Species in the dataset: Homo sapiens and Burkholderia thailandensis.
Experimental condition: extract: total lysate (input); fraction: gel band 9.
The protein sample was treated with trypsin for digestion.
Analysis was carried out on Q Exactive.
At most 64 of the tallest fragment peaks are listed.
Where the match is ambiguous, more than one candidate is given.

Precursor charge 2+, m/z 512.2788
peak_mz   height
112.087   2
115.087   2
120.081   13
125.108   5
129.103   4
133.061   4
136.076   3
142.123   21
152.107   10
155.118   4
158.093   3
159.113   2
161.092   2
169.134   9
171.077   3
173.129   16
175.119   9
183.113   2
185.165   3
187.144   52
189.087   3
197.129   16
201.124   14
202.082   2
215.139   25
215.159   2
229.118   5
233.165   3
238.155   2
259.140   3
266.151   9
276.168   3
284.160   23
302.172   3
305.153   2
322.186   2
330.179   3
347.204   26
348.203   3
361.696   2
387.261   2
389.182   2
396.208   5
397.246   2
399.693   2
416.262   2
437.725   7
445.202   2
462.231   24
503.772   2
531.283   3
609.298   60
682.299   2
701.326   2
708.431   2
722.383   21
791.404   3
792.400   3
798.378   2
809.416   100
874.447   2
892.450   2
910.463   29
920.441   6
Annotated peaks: 175.119 is y1+ +R; 276.168 is y2+ +T; 347.204 is y3+ +A; 462.231 is y4+ +D; 609.298 is y5+ +F; 305.153 is y5++; 722.383 is y6+ +L; 361.696 is y6++; 809.416 is y7+ +S; 910.463 is y8+ +T; 215.139 is b2+ +LT; 302.172 is b3+ +S; 158.093 is y1-NH3+; 259.140 is y2-NH3+; 330.179 is y3-NH3+; 445.202 is y4-NH3+; 791.404 is y7-H2O+; 396.208 is y7-H2O++; 892.450 is y8-H2O+; 197.129 is b2-H2O+; 284.160 is b3-H2O+; 397.246 is b4-H2O+; 187.144 is a2+; 161.092 is int TS-CO; 171.077 is int TS-H2O; 173.129 is int SL-CO; 183.113 is int SL-H2O; 189.087 is int TS; 201.124 is int SL; 112.087 is imm R-NH3; 120.081 is imm F
Plausible peptides:
- LTSLFDATR: 0.99
Mass error: +3.3 ppm; Matched intensity: 78%; Taxon: Burkholderia thailandensis; Observed mass: 1022.543 Da